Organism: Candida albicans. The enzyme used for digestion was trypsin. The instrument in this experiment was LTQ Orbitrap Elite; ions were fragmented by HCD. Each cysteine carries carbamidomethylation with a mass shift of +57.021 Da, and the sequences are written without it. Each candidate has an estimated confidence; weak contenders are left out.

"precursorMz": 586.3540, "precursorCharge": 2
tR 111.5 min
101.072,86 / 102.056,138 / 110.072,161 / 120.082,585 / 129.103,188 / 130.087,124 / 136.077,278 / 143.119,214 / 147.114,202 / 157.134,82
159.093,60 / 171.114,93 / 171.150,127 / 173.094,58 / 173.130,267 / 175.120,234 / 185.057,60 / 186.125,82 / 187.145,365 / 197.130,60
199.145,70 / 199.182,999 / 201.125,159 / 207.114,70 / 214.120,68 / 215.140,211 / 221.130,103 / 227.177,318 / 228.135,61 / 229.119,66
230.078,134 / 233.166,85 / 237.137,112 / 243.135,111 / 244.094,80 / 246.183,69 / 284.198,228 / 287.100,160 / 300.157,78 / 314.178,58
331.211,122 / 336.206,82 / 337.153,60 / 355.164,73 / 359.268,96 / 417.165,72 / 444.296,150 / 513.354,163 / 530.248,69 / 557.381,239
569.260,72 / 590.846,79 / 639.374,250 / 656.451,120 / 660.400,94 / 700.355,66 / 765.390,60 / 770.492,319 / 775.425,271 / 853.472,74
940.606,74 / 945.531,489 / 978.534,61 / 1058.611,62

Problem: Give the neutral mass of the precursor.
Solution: Neutral mass = 2 × (m/z − 1.00728) = 1170.693 Da.

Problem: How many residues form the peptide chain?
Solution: The peptide has 11 residues.

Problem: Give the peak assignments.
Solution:
- y1, 147.114
- y2, 246.183
- y3, 359.268
- y6, 660.400
- y7, 775.425
- y9, 945.531
- y10, 1058.611
- b2, 227.177
- b3, 284.198
- y1-H2O, 129.103
- y1-NH3, 130.087
- a2, 199.182
- IDA internal, 300.157
- DATE internal, 417.165
- Imm-E, 102.056

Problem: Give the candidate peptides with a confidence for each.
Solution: LLGIDATELVK
Posterior probability: 99%